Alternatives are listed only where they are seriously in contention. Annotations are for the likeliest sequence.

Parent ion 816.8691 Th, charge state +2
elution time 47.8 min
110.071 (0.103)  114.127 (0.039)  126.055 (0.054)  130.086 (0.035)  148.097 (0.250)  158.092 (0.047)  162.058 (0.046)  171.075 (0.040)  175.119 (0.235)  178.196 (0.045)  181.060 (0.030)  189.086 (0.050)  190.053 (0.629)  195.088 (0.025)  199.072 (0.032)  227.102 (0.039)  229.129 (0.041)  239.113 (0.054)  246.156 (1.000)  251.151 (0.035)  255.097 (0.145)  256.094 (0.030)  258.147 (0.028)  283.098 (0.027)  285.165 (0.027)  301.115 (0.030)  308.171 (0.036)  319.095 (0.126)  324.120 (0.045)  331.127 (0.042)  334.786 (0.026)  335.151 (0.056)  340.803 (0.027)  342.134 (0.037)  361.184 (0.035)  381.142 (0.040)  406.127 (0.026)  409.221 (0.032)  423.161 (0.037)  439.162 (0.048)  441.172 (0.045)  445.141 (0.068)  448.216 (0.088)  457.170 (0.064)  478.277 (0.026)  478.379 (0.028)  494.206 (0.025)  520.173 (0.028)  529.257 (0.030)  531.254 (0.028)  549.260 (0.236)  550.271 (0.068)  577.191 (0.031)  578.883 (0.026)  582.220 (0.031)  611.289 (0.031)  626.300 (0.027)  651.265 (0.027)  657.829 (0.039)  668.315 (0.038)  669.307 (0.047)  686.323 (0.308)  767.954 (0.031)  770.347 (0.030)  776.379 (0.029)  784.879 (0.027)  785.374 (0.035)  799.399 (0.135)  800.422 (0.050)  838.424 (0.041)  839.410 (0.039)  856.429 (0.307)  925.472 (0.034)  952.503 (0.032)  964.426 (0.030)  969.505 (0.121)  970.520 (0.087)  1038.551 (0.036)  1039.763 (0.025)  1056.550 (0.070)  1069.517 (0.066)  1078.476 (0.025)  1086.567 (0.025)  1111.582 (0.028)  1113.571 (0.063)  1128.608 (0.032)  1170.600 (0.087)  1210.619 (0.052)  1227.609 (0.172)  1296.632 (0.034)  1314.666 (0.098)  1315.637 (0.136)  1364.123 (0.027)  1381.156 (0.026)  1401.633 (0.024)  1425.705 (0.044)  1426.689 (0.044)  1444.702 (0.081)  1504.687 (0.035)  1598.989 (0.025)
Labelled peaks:
y1: 175.119
y2: 246.156
y3: 361.184
y4: 448.216
y5: 549.260
y6: 686.323
y7: 799.399
y8: 856.429
y9: 969.505
y10: 1056.550
y11: 1113.571
y12: 1170.600
y13: 1227.609
y14: 1314.666
y14++: 657.829
b1: 190.053
b2: 319.095
b3: 406.127
b5: 520.173
b6: 577.191
y1-NH3: 158.092
y2-NH3: 229.129
y5-H2O: 531.254
y6-H2O: 668.315
y6-NH3: 669.307
y8-H2O: 838.424
y8-NH3: 839.410
y9-NH3: 952.503
y10-H2O: 1038.551
y14-H2O: 1296.632
b2-CH4SO: 255.097
b4-H2O: 445.141
a1: 162.058
internal-TS-H2O: 171.075
internal-TS: 189.086
internal-HT: 239.113
internal-LH: 251.151
internal-GSL: 258.147
internal-GLH: 308.171
internal-ESGG: 331.127
internal-GLHT: 409.221
internal-HTSD: 441.172
Imm-H: 110.071
Putative peptide: (+42.01)-M(+15.99)ESGGGSLGLHTSDAR - confident, 99%
Chemical formula: C64H105N21O27S
Cleavages seen: 15 of 15
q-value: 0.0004
Neutral mass: 1631.724 Da

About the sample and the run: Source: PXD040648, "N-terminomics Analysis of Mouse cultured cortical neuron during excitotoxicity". Derived from Mus musculus. Sample details: strain: C57BL/6; material: primary cortical neurons (embryonic, 7 days in vitro); medium: neurobasal medium with B27; extract: N-terminal peptide enrichment (TAILS); fraction: fraction 1. Peptides were generated by digestion with trypsin. Run on LTQ Orbitrap, fragmented with HCD.